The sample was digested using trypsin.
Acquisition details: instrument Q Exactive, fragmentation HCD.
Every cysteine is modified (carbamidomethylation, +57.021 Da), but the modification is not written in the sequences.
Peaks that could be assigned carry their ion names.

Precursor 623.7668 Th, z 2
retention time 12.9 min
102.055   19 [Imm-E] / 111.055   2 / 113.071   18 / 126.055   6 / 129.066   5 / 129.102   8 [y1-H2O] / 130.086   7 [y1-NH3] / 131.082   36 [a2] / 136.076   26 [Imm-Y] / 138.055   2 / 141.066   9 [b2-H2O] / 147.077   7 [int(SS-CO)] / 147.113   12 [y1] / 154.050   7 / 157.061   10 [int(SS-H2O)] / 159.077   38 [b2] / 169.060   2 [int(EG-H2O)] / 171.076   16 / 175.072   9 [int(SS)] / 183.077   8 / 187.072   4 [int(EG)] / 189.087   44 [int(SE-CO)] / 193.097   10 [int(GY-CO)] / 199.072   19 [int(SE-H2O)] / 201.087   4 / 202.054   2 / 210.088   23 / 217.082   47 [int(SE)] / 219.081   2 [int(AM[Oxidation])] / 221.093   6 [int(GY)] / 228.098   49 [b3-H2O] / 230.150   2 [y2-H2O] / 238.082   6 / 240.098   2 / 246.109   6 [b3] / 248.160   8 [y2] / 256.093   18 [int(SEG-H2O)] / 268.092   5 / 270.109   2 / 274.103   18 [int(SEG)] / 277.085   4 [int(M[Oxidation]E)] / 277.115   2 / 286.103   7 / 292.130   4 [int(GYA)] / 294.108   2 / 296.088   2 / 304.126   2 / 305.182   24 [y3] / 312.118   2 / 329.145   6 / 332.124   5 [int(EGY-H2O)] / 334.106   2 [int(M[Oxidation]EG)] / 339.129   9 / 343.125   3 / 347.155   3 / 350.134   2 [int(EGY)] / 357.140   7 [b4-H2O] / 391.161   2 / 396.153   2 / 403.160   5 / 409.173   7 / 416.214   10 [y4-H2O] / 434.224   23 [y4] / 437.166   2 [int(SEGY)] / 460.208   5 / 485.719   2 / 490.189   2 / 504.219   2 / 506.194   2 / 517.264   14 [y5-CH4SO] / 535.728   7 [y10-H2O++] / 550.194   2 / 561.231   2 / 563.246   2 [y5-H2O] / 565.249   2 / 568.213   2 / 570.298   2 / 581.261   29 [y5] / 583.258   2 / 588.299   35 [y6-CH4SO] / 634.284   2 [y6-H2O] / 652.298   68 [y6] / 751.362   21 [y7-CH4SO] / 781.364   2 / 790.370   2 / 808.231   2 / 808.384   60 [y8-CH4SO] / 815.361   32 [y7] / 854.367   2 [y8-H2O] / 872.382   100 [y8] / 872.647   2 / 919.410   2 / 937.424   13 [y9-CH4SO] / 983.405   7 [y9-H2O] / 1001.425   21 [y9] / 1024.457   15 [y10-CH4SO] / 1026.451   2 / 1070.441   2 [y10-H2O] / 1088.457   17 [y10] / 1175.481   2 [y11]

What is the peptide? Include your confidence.
ASSEGYAM[Oxidation]EGTK [very strong]

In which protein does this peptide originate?
Uncharacterized protein (D9Q98_002399, A0A9D4TWB6), residues 67 to 78.

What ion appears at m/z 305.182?
The peak at m/z 305.182 is y3: the last 3 residues (GTK), charge 1+.

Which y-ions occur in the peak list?
y1, y2, y3, y4, y5, y6, y7, y8, y9, y10 and y11.

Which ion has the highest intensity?
At m/z 872.382: y8, corresponding to the last 8 residues (GYAMEGTK), charge 1+.